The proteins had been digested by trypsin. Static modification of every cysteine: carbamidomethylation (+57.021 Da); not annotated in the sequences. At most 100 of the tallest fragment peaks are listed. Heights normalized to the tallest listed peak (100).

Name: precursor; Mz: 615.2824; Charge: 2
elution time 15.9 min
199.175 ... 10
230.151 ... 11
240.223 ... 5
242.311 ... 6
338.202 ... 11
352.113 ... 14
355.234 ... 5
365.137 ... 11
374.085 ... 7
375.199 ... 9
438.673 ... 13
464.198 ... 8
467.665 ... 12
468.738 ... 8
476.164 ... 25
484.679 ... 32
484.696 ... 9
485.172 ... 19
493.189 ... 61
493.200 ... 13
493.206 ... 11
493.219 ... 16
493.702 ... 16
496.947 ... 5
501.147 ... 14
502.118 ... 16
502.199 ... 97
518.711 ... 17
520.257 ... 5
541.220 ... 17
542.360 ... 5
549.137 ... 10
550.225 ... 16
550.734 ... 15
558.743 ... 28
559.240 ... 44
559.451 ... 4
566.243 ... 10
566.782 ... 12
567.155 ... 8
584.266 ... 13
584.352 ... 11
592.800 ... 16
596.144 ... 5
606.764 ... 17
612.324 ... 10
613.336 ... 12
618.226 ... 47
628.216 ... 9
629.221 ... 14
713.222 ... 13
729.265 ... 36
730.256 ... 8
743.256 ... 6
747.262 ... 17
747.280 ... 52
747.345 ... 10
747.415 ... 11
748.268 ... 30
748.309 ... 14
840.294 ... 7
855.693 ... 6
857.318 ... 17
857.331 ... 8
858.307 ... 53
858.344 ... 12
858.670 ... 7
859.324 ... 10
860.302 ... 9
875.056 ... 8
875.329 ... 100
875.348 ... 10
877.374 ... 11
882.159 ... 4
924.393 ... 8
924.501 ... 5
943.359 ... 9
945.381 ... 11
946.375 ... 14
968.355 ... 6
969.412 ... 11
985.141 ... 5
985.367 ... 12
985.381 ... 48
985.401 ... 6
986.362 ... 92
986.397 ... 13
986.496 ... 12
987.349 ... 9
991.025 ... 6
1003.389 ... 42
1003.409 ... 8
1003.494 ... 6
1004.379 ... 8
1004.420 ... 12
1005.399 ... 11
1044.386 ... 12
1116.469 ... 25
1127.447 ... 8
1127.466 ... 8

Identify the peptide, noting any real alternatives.
IIQQEY[+79.9663]EAR
Probability correct: 0.99

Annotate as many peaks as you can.
875.329 = y6; 502.199 = y7²⁺; 986.362 = y7-NH3; 493.189 = y7-H2O²⁺; 858.307 = y6-NH3; 985.381 = y7-H2O; 618.226 = y4; 1003.389 = y7; 729.265 = y5-H2O; 558.743 = y8²⁺; 1116.469 = y8; 857.318 = y6-H2O; 747.262 = y5; 606.764 = p-NH3²⁺; 550.225 = y8-NH3²⁺; 338.202 = b3-NH3; 365.137 = y5-H2O²⁺; 612.324 = b5; 375.199 = y3; 730.256 = y5-NH3; 355.234 = b3

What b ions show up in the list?
b3 and b5.

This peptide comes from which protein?
TBC1 domain family member 12 (TBC1D12, O60347), residues 362 to 370.

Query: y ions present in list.
y3, y4, y5, y6, y7 and y8.

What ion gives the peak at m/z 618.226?
That's y4 at m/z 618.226, in other words the last 4 residues (YEAR), charge 1+.